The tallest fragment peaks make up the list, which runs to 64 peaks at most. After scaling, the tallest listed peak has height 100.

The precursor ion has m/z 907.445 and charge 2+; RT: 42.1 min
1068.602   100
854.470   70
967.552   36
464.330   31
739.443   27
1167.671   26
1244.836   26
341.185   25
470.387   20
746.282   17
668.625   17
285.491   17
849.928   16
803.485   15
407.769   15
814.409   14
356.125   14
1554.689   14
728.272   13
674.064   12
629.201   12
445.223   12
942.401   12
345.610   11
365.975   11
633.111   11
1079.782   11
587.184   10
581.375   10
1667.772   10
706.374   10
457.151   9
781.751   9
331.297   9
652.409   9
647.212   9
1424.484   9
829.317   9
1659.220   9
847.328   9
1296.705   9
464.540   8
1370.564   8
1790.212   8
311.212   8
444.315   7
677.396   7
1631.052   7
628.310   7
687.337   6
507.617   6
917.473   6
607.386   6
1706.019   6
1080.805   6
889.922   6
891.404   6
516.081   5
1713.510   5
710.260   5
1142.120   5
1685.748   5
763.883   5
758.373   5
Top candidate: DATDDQ(deam)VTIDSAHAILK
Certainty: confident
Other contenders: -
Mods: deamidation on Q6; Cleavages seen: 15 of 16; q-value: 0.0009; Precursor neutral mass: 1812.875 Da
Fragment annotation: 444.315 [y4], 581.375 [y5 +H], 652.409 [y6 +A], 739.443 [y7 +S], 854.470 [y8 +D], 967.552 [y9 +I], 1068.602 [y10 +T], 1167.671 [y11 +V], 1296.705 [y12 +Q(deam)], 706.374 [y13 2+ +D], 763.883 [y14 2+ +D], 814.409 [y15 2+ +T], 849.928 [y16 2+ +A], 647.212 [b6], 746.282 [b7 +V], 847.328 [b8 +T], 1370.564 [b13], 1554.689 [b15 +AI], 1667.772 [b16 +L], 629.201 [b6-H2O], 728.272 [b7-H2O], 829.317 [b8-H2O], 942.401 [b9-H2O]

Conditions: Organism(s): Bombyx mori. Digest: trypsin. MS/MS acquired on LTQ Orbitrap.